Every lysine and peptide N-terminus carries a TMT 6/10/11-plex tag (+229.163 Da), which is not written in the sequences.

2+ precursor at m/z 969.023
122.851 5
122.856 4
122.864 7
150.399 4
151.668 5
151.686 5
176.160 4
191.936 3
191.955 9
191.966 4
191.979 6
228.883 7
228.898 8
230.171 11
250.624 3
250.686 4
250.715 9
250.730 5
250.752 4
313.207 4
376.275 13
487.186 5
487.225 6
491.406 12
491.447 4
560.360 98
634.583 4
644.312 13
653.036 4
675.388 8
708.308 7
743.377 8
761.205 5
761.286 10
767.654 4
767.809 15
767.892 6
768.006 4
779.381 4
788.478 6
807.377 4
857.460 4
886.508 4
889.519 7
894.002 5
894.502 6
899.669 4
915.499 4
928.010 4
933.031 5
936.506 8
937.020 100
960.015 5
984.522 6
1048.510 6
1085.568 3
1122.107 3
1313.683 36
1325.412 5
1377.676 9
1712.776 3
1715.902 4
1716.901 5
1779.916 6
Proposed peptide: M[+15.9949]ESDVLQTLDPSK
Reliability: 99%
Chemical formula: C77[13C]8H143N17[15N]2O29S; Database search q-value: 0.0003; Order not shown by the fragments: M1-D4, L6-Q7, P11-S12
Fragment matches: parent-CH4SO++ (937.020), y3 (560.360), b10-CH4SO (1313.683), y1 (376.275), b4-CH4SO (644.312), intact tag (230.171), b10 (1377.676), y4 (675.388), b5-CH4SO (743.377), b4 (708.308), y6 (889.519), b7-CH4SO (984.522), b7 (1048.510), y5 (788.478), parent-H2O++ (960.015), b5 (807.377), a5 (779.381), b8-CH4SO (1085.568)

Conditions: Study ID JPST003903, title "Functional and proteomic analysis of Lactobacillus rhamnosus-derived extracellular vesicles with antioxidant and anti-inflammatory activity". Species: Lacticaseibacillus rhamnosus. The sample was digested using trypsin. Fragmentation | HCD.